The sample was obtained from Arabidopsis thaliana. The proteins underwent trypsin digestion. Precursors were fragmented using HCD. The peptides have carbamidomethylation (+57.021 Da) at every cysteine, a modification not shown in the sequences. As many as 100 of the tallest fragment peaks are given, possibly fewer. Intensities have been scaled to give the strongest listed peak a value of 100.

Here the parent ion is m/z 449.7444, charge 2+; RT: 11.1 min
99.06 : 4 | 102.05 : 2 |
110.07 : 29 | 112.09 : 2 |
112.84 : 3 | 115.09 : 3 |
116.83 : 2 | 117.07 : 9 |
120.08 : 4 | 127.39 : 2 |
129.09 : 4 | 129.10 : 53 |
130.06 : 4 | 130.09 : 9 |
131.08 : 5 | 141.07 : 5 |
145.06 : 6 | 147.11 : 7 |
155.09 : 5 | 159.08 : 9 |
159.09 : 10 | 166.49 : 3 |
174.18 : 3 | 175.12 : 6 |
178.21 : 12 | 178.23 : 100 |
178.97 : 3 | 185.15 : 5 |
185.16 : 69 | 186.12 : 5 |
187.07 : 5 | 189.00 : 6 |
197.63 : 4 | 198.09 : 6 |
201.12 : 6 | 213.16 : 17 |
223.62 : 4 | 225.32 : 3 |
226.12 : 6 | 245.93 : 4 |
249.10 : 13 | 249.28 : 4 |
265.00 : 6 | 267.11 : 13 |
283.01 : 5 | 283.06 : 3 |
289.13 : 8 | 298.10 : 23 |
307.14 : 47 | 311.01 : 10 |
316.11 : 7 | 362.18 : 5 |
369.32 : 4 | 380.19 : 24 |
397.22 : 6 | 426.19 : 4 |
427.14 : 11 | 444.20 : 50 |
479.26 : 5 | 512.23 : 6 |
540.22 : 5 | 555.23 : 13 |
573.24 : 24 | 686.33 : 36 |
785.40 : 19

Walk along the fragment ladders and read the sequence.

Precursor: m/z 449.7444; charge: 2+; neutral mass: 897.474 Da.

Start at 19.018 (water plus a proton) and follow the y series from the C-terminus:
y1 147.11: +128.09 = K
y2 307.14: +160.03 = C(+57.02)
y3 444.20: +137.06 = H
y4 573.24: +129.04 = E
y5 686.33: +113.09 = L/I
y6 785.40: +99.07 = V
MH+ - last y ion: 113.08 = L/I

The matched sequence, IVIEHCK, has a theoretical mass of 897.474 Da. The ladders do not distinguish L from I.

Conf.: 0.99
Fragment matches:
| m/z | ion |
|---|---|
| 102.05 | imm E |
| 110.07 | imm H |
| 129.10 | y1-H2O+ |
| 130.09 | y1-NH3+ |
| 147.11 | y1+ |
| 185.16 | a2+ |
| 213.16 | b2+ |
| 249.10 | int EH-H2O |
| 267.11 | int EH |
| 289.13 | y2-H2O+ |
| 298.10 | int HC |
| 307.14 | y2+ |
| 362.18 | int IEH-H2O |
| 380.19 | int IEH |
| 426.19 | y3-H2O+ |
| 427.14 | int EHC |
| 444.20 | y3+ |
| 479.26 | int VIEH |
| 540.22 | int IEHC |
| 555.23 | y4-H2O+ |
| 573.24 | y4+ |
| 686.33 | y5+ |
| 785.40 | y6+ |